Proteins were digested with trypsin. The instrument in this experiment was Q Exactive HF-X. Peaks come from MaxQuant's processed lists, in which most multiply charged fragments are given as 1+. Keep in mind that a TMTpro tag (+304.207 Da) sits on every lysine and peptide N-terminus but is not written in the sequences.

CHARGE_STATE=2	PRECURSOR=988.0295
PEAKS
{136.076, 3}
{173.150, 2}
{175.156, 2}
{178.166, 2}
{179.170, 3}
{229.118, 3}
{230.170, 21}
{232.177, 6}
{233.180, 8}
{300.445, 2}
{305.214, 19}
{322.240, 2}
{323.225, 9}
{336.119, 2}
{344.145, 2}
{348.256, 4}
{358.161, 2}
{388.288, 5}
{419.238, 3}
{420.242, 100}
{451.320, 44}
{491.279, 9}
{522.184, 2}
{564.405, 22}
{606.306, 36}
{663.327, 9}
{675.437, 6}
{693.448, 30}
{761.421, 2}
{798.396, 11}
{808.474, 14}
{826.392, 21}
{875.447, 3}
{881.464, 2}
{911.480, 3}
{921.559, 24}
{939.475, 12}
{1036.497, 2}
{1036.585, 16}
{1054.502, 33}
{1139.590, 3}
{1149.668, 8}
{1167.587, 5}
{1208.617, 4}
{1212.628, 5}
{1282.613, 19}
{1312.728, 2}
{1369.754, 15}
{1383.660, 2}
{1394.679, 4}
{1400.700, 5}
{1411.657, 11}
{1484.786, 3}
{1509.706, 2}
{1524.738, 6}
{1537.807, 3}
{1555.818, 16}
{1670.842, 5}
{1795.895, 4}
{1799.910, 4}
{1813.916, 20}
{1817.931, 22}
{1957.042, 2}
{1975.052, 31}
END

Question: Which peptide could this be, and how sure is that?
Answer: N(+0.98)ADGYIDLDELK, 99%

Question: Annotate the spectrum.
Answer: 136.076: Y immonium; 229.118: internal ID; 305.214: tag ion; 336.119: internal DGY; 344.145: internal DLD; 358.161: internal LDE; 420.242: b1; 451.320: y1; 491.279: b2; 564.405: y2; 606.306: b3; 663.327: b4; 675.437: y3-18; 693.448: y3; 798.396: a5; 808.474: y4; 826.392: b5; 911.480: a6; 921.559: y5; 939.475: b6; 1036.497: b7-18; 1036.585: y6; 1054.502: b7; 1139.590: a8; 1149.668: y7; 1167.587: b8; 1282.613: b9; 1312.728: y8; 1369.754: y9; 1383.660: a10; 1411.657: b10; 1484.786: y10; 1524.738: b11; 1537.807: y11-18; 1555.818: y11; 1975.052: parent

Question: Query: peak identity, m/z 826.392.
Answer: m/z 826.392: b5, the first 5 residues (NADGY), charge 1+.

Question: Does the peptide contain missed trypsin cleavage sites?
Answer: No site was missed.

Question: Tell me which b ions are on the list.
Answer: b1, b2, b3, b4, b5, b6, b7, b8, b9, b10 and b11.